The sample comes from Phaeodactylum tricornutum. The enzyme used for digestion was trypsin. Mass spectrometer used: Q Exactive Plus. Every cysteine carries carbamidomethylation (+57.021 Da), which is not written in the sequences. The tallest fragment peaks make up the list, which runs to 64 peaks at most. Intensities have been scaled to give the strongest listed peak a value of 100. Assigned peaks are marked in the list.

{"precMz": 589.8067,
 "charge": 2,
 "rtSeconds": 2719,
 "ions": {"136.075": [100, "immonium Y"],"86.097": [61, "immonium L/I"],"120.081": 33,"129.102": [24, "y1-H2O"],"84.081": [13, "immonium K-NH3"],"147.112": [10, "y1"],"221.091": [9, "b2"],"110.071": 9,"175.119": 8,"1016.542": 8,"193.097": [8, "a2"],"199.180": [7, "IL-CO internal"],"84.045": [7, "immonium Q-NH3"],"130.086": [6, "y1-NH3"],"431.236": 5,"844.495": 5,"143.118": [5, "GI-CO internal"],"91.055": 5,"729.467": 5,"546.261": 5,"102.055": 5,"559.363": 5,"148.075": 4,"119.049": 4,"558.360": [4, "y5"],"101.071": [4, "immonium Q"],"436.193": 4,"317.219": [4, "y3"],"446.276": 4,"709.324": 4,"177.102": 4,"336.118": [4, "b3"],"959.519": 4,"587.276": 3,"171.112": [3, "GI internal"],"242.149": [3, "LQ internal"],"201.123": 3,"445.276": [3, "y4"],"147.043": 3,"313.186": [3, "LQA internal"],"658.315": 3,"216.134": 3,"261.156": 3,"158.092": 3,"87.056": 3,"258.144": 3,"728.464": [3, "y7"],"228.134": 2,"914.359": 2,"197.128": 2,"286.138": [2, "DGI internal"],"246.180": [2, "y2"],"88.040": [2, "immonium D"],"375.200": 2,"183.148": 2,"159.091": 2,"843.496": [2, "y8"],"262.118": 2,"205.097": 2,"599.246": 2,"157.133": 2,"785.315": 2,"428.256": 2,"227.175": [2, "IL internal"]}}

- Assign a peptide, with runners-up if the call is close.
  YGDDGILQAVK, probability 0.99

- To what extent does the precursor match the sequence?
  The calculated m/z equals 589.8062; accordingly, the error equals +0.8 ppm.